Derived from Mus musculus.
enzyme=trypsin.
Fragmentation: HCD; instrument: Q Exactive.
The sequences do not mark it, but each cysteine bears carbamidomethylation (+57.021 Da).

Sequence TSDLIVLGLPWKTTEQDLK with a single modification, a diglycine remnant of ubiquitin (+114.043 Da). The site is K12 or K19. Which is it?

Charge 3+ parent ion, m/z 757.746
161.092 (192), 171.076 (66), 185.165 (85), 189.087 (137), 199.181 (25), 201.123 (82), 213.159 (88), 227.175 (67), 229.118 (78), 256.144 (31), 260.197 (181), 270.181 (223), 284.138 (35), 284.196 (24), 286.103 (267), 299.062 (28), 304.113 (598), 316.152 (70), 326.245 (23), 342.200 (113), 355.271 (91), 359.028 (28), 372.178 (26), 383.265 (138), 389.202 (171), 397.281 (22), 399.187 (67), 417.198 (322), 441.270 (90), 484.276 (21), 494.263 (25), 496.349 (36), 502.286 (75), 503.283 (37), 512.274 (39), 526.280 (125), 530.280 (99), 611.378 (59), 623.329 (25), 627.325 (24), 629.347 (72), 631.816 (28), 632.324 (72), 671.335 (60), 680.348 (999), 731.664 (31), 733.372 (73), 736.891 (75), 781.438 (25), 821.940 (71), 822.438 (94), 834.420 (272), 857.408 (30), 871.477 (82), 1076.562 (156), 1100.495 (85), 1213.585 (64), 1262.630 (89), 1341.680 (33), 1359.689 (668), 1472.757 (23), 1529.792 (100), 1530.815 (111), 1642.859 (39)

The modification is on K12: TSDLIVLGLPWK(+114.04)TTEQDLK. The ion evidence from y2 at 260.197, y6 at 733.372 and y7 at 834.420 matches a modified K12 and not a modification on K19.

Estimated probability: 99%
Ions assigned: 260.20 (y2 +LK); 503.28 (y4 +QD); 632.32 (y5 +E); 733.37 (y6 +T); 834.42 (y7 +T); 1076.56 (y8 +K(+114.04)); 1262.63 (y9 +W); 631.82 (y9²⁺); 1359.69 (y10 +P); 680.35 (y10²⁺); 1472.76 (y11 +L); 736.89 (y11²⁺); 1529.79 (y12 +G); 1642.86 (y13 +L); 821.94 (y13²⁺); 871.48 (y14²⁺ +V); 189.09 (b2 +TS); 304.11 (b3 +D); 417.20 (b4 +L); 530.28 (b5 +I); 629.35 (b6 +V); 1341.68 (y10-H2O); 671.34 (y10-H2O²⁺); 171.08 (b2-H2O); 286.10 (b3-H2O); 399.19 (b4-H2O); 512.27 (b5-H2O); 781.44 (b8-H2O); 161.09 (a2); 389.20 (a4); 502.29 (a5); 185.17 (int(IV-CO)); 199.18 (int(LI-CO)); 201.12 (int(DL-CO)); 213.16 (int(IV)); 227.18 (int(LI)); 229.12 (int(DL)); 256.14 (int(PW-CO)); 270.18 (int(VLG)); 284.14 (int(PW)); 284.20 (int(LGL)); 316.15 (int(SDL)); 326.25 (int(LIV)); 342.20 (int(DLI)); 383.27 (int(IVLG)); 441.27 (int(DLIV)); 526.28 (int(PWK(+114.04))); 627.33 (int(PWK(+114.04)T)); 857.41 (int(PWK(+114.04)TTE)); 822.44 (y13²⁺ M+1)